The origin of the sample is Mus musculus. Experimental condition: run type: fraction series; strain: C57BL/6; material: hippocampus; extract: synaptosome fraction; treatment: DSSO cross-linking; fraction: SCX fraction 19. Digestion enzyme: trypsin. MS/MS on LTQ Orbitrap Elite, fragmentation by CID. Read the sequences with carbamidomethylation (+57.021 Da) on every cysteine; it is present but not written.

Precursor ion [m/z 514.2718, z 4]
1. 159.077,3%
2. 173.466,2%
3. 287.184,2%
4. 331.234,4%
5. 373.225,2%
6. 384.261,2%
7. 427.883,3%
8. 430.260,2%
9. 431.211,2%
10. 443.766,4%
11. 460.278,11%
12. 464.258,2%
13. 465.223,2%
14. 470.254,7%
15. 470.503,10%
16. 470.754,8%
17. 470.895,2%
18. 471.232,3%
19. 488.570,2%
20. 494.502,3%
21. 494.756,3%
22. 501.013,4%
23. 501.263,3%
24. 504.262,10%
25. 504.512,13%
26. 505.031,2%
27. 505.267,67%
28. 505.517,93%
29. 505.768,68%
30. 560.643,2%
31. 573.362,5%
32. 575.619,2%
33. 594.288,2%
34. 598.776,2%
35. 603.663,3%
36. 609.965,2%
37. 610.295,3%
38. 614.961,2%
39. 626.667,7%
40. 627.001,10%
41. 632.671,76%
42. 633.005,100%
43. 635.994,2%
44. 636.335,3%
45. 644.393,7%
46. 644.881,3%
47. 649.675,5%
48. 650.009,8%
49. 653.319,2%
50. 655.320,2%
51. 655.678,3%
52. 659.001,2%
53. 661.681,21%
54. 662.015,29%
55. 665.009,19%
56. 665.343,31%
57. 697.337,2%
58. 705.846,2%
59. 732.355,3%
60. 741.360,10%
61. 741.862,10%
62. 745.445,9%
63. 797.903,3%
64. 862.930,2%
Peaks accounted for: 331.234 -> y3; 460.278 -> y4; 573.362 -> y5; 287.184 -> y5^2+; 644.393 -> y6; 745.445 -> y7; 373.225 -> y7^2+; 560.643 -> y14^3+; 603.663 -> y15^3+; 632.671 -> y16^3+; 661.681 -> y17^3+; 159.077 -> b2; 598.776 -> b10^2+; 655.320 -> b11^2+; 705.846 -> b12^2+; 470.895 -> b12^3+; 741.360 -> b13^2+; 797.903 -> b14^2+; 732.355 -> b13-18^2+; 471.232 -> b12^3+ isotope; 633.005 -> y16^3+ isotope; 662.015 -> y17^3+ isotope; 741.862 -> b13^2+ isotope
Best candidate: ASSEVDRQHWITALELAK [99%]
Elemental formula: C90H144N26O29
Matched intensity: 42%
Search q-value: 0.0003
Protein: Oxysterol-binding protein 2 (Osbp2, Q5QNQ6)
Location: 253-270
Measured neutral mass: 2053.058 Da
Order not fixed by the main ion series: V5-W10, L16-K18